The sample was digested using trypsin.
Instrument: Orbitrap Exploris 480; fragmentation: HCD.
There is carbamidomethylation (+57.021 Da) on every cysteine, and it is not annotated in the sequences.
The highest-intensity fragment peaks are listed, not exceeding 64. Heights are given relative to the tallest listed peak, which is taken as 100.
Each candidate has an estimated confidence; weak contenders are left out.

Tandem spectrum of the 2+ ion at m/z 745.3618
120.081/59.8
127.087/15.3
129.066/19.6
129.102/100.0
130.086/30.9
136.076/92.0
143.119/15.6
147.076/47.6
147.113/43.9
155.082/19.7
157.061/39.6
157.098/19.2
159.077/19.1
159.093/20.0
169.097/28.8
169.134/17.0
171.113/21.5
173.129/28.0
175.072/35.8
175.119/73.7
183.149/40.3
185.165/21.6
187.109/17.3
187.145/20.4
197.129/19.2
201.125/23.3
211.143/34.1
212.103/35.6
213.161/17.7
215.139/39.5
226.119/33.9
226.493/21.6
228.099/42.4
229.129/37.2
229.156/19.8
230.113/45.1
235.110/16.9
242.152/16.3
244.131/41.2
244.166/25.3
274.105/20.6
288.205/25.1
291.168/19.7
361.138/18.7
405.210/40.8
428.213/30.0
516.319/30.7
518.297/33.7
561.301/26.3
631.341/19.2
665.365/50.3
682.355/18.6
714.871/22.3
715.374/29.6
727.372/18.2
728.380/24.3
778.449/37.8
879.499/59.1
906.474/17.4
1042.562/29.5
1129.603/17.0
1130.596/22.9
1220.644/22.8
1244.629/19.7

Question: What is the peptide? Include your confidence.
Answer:
1) SSADSYTLFINGSK	near certain, 99%

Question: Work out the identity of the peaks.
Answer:
147.113: y1
291.168: y3
405.210: y4
518.297: y5
665.365: y6
778.449: y7
879.499: y8
1042.562: y9
1129.603: y10
1244.629: y11
175.072: b2
361.138: b4
129.102: y1-H2O
130.086: y1-NH3
157.061: b2-H2O
228.099: b3-H2O
147.076: a2
274.105: int SAD
120.081: immonium F
136.076: immonium Y

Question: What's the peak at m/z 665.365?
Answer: The signal at m/z 665.365 corresponds to y6, namely the last 6 residues (FINGSK), charge 1+.

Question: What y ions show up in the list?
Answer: y1, y3, y4, y5, y6, y7, y8, y9, y10 and y11.